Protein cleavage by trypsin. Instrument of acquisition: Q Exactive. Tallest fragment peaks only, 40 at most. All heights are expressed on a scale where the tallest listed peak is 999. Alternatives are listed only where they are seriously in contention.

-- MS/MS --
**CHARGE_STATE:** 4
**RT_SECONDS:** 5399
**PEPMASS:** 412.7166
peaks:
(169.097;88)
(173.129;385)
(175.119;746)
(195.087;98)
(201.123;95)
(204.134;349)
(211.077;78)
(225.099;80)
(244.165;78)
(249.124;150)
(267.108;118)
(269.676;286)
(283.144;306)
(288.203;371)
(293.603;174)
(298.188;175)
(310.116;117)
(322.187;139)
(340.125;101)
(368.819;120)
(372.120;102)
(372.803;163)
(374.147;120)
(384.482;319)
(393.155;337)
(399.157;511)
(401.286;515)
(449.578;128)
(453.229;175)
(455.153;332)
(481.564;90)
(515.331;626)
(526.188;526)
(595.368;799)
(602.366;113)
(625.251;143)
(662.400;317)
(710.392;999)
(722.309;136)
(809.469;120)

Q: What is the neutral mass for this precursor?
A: Applying (m/z − 1.00728) × 4 yields 1646.837 Da.

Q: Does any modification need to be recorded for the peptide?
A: The answer is no.

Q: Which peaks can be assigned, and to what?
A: 175.119 y1 +R, 288.203 y2 +I, 401.286 y3 +L, 269.676 y4++ +H, 595.368 y5 +G, 298.188 y5++, 710.392 y6 +D, 809.469 y7 +V, 449.578 y12+++, 173.129 TV-CO internal, 195.087 GH internal, 201.123 TV internal, 225.099 SH internal, 310.116 DGH internal, 340.125 DSH internal, 455.153 DSHD internal

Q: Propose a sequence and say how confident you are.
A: VDSHDAITVDGHLIR
Chance of being right: 99%

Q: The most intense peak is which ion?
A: You are looking at y6 at m/z 710.392, which corresponds to the last 6 residues (DGHLIR), charge 1+.

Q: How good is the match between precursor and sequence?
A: Theory gives m/z 412.7167; the error is then -0.2 ppm.